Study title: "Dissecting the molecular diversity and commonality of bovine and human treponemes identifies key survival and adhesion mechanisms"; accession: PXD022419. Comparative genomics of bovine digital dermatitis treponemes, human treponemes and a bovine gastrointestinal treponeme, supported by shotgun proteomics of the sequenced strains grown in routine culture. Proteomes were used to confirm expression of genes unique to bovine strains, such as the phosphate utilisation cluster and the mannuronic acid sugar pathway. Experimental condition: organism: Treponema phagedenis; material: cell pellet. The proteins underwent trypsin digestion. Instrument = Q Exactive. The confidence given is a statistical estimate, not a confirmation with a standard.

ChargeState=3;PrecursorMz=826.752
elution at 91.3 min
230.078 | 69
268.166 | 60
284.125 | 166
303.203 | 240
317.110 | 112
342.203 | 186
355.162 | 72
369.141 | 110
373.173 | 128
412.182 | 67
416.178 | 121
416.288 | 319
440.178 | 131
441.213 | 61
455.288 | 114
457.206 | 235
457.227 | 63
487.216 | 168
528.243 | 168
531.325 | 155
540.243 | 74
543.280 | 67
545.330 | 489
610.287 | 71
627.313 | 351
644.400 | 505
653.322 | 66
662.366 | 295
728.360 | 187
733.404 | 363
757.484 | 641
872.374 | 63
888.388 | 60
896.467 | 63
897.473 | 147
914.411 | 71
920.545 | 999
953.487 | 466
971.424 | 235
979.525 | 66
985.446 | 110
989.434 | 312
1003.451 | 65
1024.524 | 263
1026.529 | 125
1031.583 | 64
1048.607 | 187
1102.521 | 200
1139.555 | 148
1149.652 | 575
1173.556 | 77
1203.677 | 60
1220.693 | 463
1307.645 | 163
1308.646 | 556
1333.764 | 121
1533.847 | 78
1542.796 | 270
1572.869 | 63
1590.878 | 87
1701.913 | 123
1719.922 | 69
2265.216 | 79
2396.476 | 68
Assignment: DGSLVAITLWDPADAGYAMATLAR
Reliability: 90%
PTMs: none
Theoretical neutral mass: 2477.2261 Da
Matched intensity: 18%
Protein match: Periplasmic binding protein domain-containing protein (TPHV1_210032, A0A0B7GT29)
Neutral mass: 2477.234 Da
Marked peaks: 355.162 b4-H2O, 373.173 b4, 531.325 y5, 543.280 b6, 662.366 y6, 733.404 y7, 896.467 y8, 953.487 y9, 1024.524 y10, 1139.555 y11, 1307.645 y13